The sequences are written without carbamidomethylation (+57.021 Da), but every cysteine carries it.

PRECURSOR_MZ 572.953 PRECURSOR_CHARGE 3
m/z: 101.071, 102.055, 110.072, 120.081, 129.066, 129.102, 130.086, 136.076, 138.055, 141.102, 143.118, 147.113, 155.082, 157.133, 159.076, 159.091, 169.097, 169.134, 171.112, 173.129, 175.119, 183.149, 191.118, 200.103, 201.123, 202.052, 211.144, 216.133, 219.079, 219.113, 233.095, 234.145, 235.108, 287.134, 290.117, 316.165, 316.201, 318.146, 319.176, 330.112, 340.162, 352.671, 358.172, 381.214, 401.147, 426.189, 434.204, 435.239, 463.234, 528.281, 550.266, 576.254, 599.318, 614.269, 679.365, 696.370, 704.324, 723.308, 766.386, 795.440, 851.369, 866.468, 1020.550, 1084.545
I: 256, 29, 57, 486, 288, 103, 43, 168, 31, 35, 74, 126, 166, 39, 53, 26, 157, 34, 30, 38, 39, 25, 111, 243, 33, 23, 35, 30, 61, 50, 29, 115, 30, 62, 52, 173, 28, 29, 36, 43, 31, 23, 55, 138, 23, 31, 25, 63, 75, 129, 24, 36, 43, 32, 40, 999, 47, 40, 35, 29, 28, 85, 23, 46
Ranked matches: {"GAAFSAQAM(ox)AVPAFFSK": "near certain, 99%"}
PTMs: oxidation on M9 | Explained intensity: 77% | Measured neutral mass: 1715.837 Da | Order taken from the database: G1-A2, F4-S5, A6-Q7, A8-M9
Peak annotations: y1 147.11, y2 234.15, y3 381.21, y4 528.28, y5 599.32, y6 696.37, y7 795.44, y8 866.47, y10 1084.55, b2 129.07, b3 200.10, b5 434.20, b9 851.37, y1-18 129.10, y1-17 130.09, y2-18 216.13, y10-64 1020.55, a2 101.07, internal PA-28 141.10, internal AV-28 143.12, internal SA 159.08, internal PA 169.10, internal AV 171.11, internal AF-28 191.12, internal AM(ox) 219.08, internal AF 219.11, internal FS 235.11, internal SAQ 287.13, internal AM(ox)A 290.12, internal PAF 316.17, internal M(ox)AV 318.15, internal SAQA 358.17, internal PAFF 463.23, internal PAFFS 550.27, imm. F 120.08

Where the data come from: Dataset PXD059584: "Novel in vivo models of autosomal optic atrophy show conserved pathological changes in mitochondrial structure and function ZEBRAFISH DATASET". Sample: Danio rerio. Recorded for this sample: material: larval heads. For digestion, trypsin was used. The mass spectrometer was Q Exactive. Peaks come from MaxQuant's processed lists, in which most multiply charged fragments are given as 1+.